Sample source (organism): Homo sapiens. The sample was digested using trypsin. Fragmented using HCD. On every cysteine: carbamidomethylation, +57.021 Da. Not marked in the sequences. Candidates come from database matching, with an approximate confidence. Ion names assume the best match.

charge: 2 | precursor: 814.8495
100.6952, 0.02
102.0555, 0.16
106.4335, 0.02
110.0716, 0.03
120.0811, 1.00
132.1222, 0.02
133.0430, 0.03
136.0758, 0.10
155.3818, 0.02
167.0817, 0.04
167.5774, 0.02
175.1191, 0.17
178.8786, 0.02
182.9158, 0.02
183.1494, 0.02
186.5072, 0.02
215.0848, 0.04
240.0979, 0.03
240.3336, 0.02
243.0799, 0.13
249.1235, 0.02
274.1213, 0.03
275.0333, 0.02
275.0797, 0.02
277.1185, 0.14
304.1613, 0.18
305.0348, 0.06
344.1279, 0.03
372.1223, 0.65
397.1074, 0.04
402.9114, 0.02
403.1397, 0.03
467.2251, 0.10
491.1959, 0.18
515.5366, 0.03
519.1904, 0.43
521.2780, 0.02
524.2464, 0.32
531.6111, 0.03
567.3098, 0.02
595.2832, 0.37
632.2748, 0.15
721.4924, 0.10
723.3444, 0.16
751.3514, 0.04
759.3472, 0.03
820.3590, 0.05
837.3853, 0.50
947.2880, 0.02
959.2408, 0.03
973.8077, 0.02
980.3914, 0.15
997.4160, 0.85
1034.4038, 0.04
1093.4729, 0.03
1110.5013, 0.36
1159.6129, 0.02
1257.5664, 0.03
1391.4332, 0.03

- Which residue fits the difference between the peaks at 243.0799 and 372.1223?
  Difference 129.0424, in line with glutamate (E) (residue mass 129.0426).

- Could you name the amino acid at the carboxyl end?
  R, arginine.

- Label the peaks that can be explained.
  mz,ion
175.1191,y1+
304.1613,y2+
467.2251,y3+
524.2464,y4+
595.2832,y5+
723.3444,y6+
837.3853,y7+
997.4160,y8+
1110.5013,y9+
1257.5664,y10+
243.0799,b2+
372.1223,b3+
519.1904,b4+
632.2748,b5+
1034.4038,b8+
820.3590,y7-NH3+
980.3914,y8-NH3+
1093.4729,y9-NH3+
215.0848,a2+
344.1279,a3+
491.1959,a4+
249.1235,internal-EF-CO
274.1213,internal-LC
275.0797,internal-CN
277.1185,internal-EF
403.1397,internal-CNQ
102.0555,imm. E
120.0811,imm. F
133.0430,imm. C(cam)
136.0758,imm. Y

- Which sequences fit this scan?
  (-17.03)-QMEFLCNQAGYER [very strong]

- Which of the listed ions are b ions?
  b2, b3, b4, b5 and b8.

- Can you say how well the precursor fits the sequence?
  The error is +5.2 ppm, given a calculated m/z of 814.8452.